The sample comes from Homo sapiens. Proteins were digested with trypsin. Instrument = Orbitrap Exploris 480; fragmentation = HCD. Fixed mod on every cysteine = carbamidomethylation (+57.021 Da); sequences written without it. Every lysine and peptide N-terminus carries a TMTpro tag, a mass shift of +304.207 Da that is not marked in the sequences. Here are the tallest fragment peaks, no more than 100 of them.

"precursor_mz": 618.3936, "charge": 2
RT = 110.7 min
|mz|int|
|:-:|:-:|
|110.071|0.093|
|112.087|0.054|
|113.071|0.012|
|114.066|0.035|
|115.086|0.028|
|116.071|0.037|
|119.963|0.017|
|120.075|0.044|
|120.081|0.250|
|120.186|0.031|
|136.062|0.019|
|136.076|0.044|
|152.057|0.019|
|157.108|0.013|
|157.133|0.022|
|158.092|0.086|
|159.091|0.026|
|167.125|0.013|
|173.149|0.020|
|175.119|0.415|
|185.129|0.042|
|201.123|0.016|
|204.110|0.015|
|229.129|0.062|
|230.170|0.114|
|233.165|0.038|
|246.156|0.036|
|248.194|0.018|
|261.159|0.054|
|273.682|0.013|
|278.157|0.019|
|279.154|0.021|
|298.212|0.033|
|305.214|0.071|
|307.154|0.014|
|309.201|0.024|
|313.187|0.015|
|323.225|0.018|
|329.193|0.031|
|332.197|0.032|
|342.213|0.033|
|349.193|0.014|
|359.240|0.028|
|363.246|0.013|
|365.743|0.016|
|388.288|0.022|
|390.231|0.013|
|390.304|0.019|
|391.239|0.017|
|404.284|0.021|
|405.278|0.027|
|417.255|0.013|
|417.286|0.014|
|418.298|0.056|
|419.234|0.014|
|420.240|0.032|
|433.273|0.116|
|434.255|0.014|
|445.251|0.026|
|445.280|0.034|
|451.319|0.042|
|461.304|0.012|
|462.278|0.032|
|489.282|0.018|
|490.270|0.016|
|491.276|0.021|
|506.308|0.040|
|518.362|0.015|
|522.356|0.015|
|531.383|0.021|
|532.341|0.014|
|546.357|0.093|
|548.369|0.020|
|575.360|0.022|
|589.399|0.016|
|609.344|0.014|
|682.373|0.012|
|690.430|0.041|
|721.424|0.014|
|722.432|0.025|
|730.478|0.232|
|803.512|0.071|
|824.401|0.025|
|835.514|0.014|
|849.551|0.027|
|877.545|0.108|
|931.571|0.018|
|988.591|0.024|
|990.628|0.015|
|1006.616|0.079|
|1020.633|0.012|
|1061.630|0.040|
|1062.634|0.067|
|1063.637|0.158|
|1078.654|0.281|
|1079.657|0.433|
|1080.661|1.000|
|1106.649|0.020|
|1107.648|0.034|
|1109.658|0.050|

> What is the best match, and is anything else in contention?
QLALFLAR
Est. probability: 99%

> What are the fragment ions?
175.119: y1; 246.156: y2; 359.240: y3; 506.308: y4; 690.430: y6; 803.512: y7; 433.273: b1; 546.357: b2; 730.478: b4; 877.545: b5; 990.628: b6; 157.108: y1-H2O; 158.092: y1-NH3; 229.129: y2-NH3; 342.213: y3-NH3; 489.282: y4-NH3; 405.278: a1; 518.362: a2; 589.399: a3; 849.551: a5; 298.212: int LAL; 332.197: int ALF; 445.280: int LALF; 112.087: immonium R-NH3; 120.081: immonium F; 305.214: tag ion

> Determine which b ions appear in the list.
b1, b2, b4, b5 and b6.

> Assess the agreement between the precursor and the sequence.
Error +0.3 ppm vs. calculated m/z 618.3934.

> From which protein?
Phosphatidylserine lipase ABHD16A (ABHD16A, O95870), residues 526 to 533.